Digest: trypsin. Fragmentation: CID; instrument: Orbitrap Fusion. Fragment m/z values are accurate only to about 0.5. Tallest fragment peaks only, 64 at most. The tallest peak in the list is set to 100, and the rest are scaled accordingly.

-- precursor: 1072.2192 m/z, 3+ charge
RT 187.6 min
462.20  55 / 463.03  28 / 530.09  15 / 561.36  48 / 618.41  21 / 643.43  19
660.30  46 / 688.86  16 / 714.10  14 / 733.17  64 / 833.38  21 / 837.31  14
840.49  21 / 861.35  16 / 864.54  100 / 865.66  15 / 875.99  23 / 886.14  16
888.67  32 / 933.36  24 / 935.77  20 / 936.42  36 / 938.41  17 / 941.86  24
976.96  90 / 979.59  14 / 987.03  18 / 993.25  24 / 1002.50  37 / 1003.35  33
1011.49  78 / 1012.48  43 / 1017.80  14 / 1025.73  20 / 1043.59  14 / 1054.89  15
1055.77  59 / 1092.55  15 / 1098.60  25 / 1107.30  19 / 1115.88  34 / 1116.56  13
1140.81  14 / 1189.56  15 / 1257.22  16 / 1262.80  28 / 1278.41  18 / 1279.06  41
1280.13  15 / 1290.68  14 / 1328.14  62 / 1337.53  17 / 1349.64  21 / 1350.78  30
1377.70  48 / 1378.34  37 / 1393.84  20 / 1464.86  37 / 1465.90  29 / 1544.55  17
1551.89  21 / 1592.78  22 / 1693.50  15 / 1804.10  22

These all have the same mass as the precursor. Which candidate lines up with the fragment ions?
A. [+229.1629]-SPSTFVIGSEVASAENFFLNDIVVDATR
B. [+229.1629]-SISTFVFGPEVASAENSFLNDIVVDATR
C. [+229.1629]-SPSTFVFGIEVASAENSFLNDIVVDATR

[+229.1629]-SISTFVFGPEVASAENSFLNDIVVDATR (B).

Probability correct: 99%
Labelled peaks: 462.20 (y4); 561.36 (y5); 660.30 (y6); 888.67 (y8); 1002.50 (y9); 1115.88 (y10); 1262.80 (y11); 1592.78 (y14); 875.99 (y16++); 1025.73 (y19++); 618.41 (b4); 864.54 (b6); 1011.49 (b7); 1393.84 (b11); 1464.86 (b12); 1551.89 (b13); 933.36 (b16++); 976.96 (b17++); 1107.30 (b19++); 1278.41 (b22++); 1328.14 (b23++); 1377.70 (b24++); 643.43 (y6-NH3); 1349.64 (y12 or y25++); 865.66 (b6 iso1); 1012.48 (b7 iso1); 1465.90 (b12 iso1)